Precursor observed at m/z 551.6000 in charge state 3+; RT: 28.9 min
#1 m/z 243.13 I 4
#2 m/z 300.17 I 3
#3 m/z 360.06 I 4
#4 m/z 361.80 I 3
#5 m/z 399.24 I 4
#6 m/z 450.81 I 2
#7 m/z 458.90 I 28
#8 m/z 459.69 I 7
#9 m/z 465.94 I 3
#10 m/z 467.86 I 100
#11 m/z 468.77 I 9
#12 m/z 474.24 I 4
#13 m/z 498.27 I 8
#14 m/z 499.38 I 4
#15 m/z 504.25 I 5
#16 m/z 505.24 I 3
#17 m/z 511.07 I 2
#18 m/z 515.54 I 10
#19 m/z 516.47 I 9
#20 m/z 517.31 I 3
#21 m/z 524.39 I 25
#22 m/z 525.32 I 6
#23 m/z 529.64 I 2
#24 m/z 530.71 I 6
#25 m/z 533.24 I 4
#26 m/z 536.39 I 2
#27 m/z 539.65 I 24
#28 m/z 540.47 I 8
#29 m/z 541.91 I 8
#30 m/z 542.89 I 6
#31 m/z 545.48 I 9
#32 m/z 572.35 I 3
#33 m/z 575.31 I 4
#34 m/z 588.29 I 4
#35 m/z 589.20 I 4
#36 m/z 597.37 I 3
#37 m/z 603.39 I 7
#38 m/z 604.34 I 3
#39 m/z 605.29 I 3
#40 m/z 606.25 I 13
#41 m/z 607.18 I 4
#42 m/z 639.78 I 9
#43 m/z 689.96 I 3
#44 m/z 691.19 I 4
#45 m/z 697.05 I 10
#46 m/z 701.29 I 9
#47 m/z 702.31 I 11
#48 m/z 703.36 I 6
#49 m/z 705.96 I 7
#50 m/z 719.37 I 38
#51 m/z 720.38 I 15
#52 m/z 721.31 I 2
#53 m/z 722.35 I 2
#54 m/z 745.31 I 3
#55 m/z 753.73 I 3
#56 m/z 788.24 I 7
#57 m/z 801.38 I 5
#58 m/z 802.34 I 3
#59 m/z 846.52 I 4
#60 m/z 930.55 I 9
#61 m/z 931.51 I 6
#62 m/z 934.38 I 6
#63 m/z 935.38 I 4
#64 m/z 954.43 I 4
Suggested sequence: IESFELPDM[Oxidation]TQAQK (prob. 0.99)
Protein match: Trimethylamine methyltransferase (B2M23_02255, A0AAC9QRJ9)
Location: 457-470
Taxon: Eubacterium limosum
Observed mass: 1651.778 Da
Peak identities:
467.86: y8^2+
719.37: b6
458.90: y8-H2O^2+
524.39: y9^2+
539.65: b9^2+
720.38: b6 isotope
606.25: b5
697.05: y12-H2O^2+
701.29: b6-H2O
705.96: y12^2+
934.38: y8
607.18: b5 isotope
243.13: b2
588.29: b5-H2O
935.38: y8 isotope
474.24: y4
575.31: y5

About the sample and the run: The sample was sourced from Eubacterium limosum. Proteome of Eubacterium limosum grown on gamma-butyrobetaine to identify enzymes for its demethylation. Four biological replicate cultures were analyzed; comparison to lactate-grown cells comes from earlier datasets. Conditions of this sample: strain: ATCC 8486; genome: CP019962.1; material: cells; treatment: gamma-butyrobetaine as growth substrate; dose: 50 mM; medium: defined anaerobic low salt medium. The sample was digested using trypsin. The instrument was Orbitrap Fusion. Low-resolution MS/MS; allow 0.5 m/z on fragment masses.